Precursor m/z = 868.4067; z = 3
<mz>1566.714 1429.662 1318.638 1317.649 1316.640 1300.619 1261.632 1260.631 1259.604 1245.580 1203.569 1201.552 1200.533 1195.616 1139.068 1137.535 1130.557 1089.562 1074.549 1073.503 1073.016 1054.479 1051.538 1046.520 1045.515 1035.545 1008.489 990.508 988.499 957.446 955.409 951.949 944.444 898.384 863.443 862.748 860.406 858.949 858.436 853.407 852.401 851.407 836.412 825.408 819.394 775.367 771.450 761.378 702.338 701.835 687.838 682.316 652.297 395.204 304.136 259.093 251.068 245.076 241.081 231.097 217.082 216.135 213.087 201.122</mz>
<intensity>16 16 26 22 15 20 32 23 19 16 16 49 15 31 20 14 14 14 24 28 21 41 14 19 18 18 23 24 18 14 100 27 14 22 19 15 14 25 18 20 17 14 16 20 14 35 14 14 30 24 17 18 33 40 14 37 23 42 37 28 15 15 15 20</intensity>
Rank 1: LSEEEIAQHHEVFVGSEATDYGR - near certain
Modifications: none | Monoisotopic mass: 2602.1936 Da | Intensity explained: 41% | Bond coverage: 16 of 22 | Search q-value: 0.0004 | Source protein: Reticulocalbin-3 (PMEA_00022152, A0AAU9VVY2) | Residues: 289-311 | Precursor neutral mass: 2602.198 Da | Order taken from the database: A7-Q8, S16-E17, A18-D20, Y21-R23
Fragment annotation: 955.41 is y9, 1201.55 is y11, 1054.48 is y10, 395.20 is y3, 775.37 is b13++, 652.30 is b11++, 702.34 is b12++ iso1, 951.95 is y17++, 701.84 is b12++, 1008.49 is y18++, 898.38 is y8, 1073.02 is y19++, 201.12 is b2, 1300.62 is y12, 853.41 is b15++, 682.32 is y6, 852.40 is y15++, 1245.58 is y22++, 1566.71 is y14, 1429.66 is y13, 1137.54 is y20++

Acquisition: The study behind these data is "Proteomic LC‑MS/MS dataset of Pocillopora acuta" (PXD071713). In terms of species, the sample is from Pocillopora acuta. Recorded for this sample: material: whole larvae (pool of 10); time: planula larva. Digestion protease: trypsin. The peptide ions were fragmented by HCD; the mass spectrometer was Q Exactive HF.